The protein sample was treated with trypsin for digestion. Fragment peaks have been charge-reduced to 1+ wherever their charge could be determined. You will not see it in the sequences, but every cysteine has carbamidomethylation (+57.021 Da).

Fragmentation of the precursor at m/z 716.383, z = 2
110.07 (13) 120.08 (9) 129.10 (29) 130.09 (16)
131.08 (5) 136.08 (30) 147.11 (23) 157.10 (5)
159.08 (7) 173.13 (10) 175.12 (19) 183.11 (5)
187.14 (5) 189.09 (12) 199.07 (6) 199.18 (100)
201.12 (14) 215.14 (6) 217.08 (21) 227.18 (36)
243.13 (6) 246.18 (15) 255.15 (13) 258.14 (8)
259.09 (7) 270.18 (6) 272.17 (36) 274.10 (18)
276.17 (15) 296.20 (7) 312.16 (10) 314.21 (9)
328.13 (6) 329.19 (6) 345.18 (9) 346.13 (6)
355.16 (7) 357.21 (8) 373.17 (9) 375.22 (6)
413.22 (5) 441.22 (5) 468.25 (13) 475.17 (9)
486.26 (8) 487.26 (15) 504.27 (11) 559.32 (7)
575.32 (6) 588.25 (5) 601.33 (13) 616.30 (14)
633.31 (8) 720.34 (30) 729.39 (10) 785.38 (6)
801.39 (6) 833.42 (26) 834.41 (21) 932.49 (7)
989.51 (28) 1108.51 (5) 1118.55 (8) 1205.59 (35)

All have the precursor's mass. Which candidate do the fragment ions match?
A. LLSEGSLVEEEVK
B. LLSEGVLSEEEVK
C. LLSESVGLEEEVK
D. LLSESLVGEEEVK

B = LLSEGVLSEEEVK.

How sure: 99%
Peak assignments:
- 147.11: y1
- 246.18: y2
- 375.22: y3
- 504.27: y4
- 633.31: y5
- 720.34: y6
- 833.42: y7
- 932.49: y8
- 989.51: y9
- 1118.55: y10
- 1205.59: y11
- 227.18: b2
- 314.21: b3
- 129.10: y1-H2O
- 130.09: y1-NH3
- 357.21: y3-H2O
- 486.26: y4-H2O
- 296.20: b3-H2O
- 199.18: a2
- 157.10: int. GV
- 173.13: int. LS-CO
- 183.11: int. LS-H2O
- 189.09: int. SE-CO
- 199.07: int. SE-H2O
- 201.12: int. LS
- 217.08: int. SE
- 259.09: int. EE
- 270.18: int. GVL
- 274.10: int. SEG
- 346.13: int. SEE
- 373.17: int. SEGV
- 475.17: int. SEEE